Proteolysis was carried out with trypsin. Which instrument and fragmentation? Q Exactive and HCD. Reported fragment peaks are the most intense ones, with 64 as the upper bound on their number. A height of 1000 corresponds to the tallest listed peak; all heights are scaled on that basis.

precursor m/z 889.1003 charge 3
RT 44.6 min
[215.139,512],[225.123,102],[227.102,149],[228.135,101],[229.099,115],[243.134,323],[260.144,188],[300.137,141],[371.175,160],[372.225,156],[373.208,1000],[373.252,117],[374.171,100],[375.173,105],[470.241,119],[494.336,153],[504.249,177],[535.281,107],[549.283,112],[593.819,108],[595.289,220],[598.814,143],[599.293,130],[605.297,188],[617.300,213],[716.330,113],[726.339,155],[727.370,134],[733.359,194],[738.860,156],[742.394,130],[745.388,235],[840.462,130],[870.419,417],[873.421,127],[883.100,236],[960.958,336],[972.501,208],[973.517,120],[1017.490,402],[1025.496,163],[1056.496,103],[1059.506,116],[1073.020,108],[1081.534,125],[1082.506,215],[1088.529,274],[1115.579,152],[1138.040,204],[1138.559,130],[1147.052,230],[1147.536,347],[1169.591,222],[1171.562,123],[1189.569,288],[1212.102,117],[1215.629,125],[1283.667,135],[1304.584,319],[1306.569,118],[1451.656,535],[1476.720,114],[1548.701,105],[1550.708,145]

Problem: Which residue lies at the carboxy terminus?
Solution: Residue: lysine (K).

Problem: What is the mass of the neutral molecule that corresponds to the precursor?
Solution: Mass (neutral) 2664.279 Da, computed as (m/z − 1.00728) × 3.

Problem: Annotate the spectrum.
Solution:
  373.21 y3 +PEK
  504.25 y4 +M
  605.30 y5 +T
  733.36 y6 +Q
  870.42 y7 +H
  1017.49 y8 +F
  1088.53 y9 +A
  1189.57 y10 +T
  595.29 y10(2+)
  1304.58 y11 +D
  1451.66 y12 +F
  726.34 y12(2+)
  1550.71 y13 +V
  960.96 y17(2+)
  1082.51 y19(2+) +DK
  1212.10 y21(2+) +MK
  243.13 b2 +EL
  374.17 b3 +M
  617.30 b5 +KD
  745.39 b6 +K
  1115.58 b10
  1476.72 b13 +VFD
  738.86 b13(2+)
  1081.53 b19(2+)
  1147.05 b20(2+) +M
  716.33 y6-NH3
  1171.56 y10-H2O
  225.12 b2-H2O
  599.29 b5-H2O
  727.37 b6-H2O
  549.28 b10-H2O(2+)
  598.81 b11-H2O(2+)
  1073.02 b19-NH3(2+)
  1138.04 b20-H2O(2+)
  215.14 a2
  883.10 precursor-H2O(3+)
  227.10 internal-PE
  229.10 internal-PM
  260.14 internal-MK
  300.14 internal-PMA
  371.18 internal-PMAA
  372.23 internal-KDK
  470.24 internal-PMAAV

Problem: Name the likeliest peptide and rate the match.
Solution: ELMKDKPMAAVFDTAFHQTMPEK
Chance of being right: 99%

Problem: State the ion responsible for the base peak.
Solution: For m/z 373.208, the assignment is y3: the last 3 residues (PEK), charge 1+.

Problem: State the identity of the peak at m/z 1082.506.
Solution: The peak at m/z 1082.506 is assigned to y19(2+), which represents the last 19 residues (DKPMAAVFDTAFHQTMPEK), charge 2+.

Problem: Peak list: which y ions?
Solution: y3, y4, y5, y6, y7, y8, y9, y10, y11, y12, y13, y17, y19 and y21.